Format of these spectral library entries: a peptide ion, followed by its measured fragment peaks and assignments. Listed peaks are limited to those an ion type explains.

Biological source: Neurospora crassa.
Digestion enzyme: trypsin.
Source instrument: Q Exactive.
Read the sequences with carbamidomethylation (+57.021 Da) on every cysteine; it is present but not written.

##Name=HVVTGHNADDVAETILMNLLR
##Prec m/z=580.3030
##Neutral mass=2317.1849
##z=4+
[102.056, 13.3] "immonium E"
[104.053, 14.7] "immonium M"
[110.072, 29.8] "immonium H"
[131.082, 10.3] "internal TG-CO"
[159.077, 9.6] "internal TG"
[175.120, 41.5] "y1"
[199.181, 13.3] "internal IL-CO"
[201.088, 8.6] "internal AE"
[201.124, 8.0] "internal VT"
[209.140, 25.7] "a2"
[217.137, 17.4] "internal LM-CO"
[227.176, 6.9] "internal IL"
[237.135, 31.4] "b2"
[245.132, 11.4] "internal LM"
[288.203, 8.5] "y2"
[336.203, 6.5] "b3"
[359.175, 13.1] "internal LMN"
[373.190, 11.5] "b7(2+)"
[401.288, 8.2] "y3"
[408.711, 10.0] "b8(2+)"
[466.225, 10.1] "b9(2+)"
[514.731, 6.0] "b10-H2O(2+)"
[515.228, 6.7] "b10-NH3(2+)"
[515.332, 34.9] "y4"
[523.737, 100.0] "b10(2+)"
[573.272, 33.7] "b11(2+)"
[608.791, 33.4] "b12(2+)"
[646.372, 64.3] "y5"
[673.313, 13.6] "b13(2+)"
[714.829, 19.3] "b14-H2O(2+)"
[759.458, 65.1] "y6"
[1046.463, 12.2] "b10"
//
Assignment confidence: very strong

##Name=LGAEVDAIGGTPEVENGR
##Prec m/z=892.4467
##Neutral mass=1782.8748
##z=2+
[101.072, 3.4] "internal GA-CO"
[102.056, 2.9] "immonium E"
[112.087, 2.5] "immonium R-NH3"
[129.067, 10.6] "internal GA"
[158.093, 3.0] "y1-NH3"
[171.113, 17.8] "b2"
[175.120, 21.9] "y1"
[201.087, 14.2] "internal AE"
[201.124, 3.4] "internal EV-CO"
[227.104, 3.4] "internal PE"
[229.120, 7.8] "internal EV"
[242.150, 19.5] "b3"
[258.109, 18.2] "internal GAE"
[286.142, 9.1] "internal VDA"
[300.157, 9.4] "internal AEV"
[308.161, 3.7] "internal PEV-H2O"
[326.137, 2.6] "internal EVD-H2O"
[326.174, 8.4] "internal PEV"
[343.199, 12.1] "a4"
[344.147, 2.5] "internal EVD"
[346.184, 17.6] "y3"
[357.178, 13.9] "internal GAEV"
[371.193, 23.7] "b4"
[415.185, 6.4] "internal AEVD"
[442.269, 7.0] "a5"
[470.264, 3.2] "b5"
[471.219, 3.2] "y9-NH3(2+)"
[475.228, 12.1] "y4"
[557.263, 6.2] "y5-NH3"
[567.280, 3.7] "b6-H2O"
[574.299, 16.2] "y5"
[585.292, 3.3] "b6"
[638.321, 2.8] "b7-H2O"
[656.329, 7.1] "b7"
[783.361, 2.5] "y7-NH3"
[800.392, 35.7] "y7"
[901.440, 3.1] "y8"
[958.453, 20.9] "y9"
[997.475, 6.9] "y10-H2O"
[1015.483, 100.0] "y10"
[1128.567, 31.1] "y11"
[1199.615, 19.6] "y12"
[1314.630, 22.4] "y13"
[1413.706, 8.0] "y14"
//
Assignment confidence: very strong